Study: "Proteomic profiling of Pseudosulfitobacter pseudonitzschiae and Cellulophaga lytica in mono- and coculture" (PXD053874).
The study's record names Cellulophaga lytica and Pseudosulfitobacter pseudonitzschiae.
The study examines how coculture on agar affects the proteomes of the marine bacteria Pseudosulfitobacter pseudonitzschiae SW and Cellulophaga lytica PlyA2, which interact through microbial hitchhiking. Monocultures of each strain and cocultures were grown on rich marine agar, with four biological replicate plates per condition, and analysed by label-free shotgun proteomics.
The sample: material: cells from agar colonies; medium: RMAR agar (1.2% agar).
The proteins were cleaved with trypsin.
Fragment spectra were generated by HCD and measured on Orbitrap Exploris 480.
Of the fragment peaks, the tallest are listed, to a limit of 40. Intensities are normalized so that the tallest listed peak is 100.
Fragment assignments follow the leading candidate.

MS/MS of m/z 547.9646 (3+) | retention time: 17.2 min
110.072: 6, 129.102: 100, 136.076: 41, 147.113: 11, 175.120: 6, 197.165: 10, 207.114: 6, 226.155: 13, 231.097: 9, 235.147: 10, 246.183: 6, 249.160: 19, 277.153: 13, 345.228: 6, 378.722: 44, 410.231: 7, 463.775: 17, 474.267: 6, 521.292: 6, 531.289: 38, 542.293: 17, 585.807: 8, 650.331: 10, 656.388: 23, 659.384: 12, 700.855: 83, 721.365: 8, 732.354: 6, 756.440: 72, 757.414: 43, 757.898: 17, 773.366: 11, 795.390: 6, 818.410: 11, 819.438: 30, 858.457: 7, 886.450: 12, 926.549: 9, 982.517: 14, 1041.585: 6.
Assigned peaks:
- 175.120: y1
- 345.228: y3
- 474.267: y4
- 531.289: y5
- 659.384: y6
- 756.440: y7
- 378.722: y7++
- 926.549: y9
- 463.775: y9++
- 1041.585: y10
- 521.292: y10++
- 585.807: y11++
- 650.331: y12++
- 700.855: y13++
- 773.366: b7
- 886.450: b8
- 858.457: a8
- 542.293: precursor-NH3+++
- 226.155: internal-PK
- 231.097: internal-TE
Proposed sequence: KITEEDGLPKGELGR (confident, 99%)
Modified residues: none; Chemical formula: C70H120N20O25; Precursor mass error: -0.8 ppm; Matched intensity: 50%; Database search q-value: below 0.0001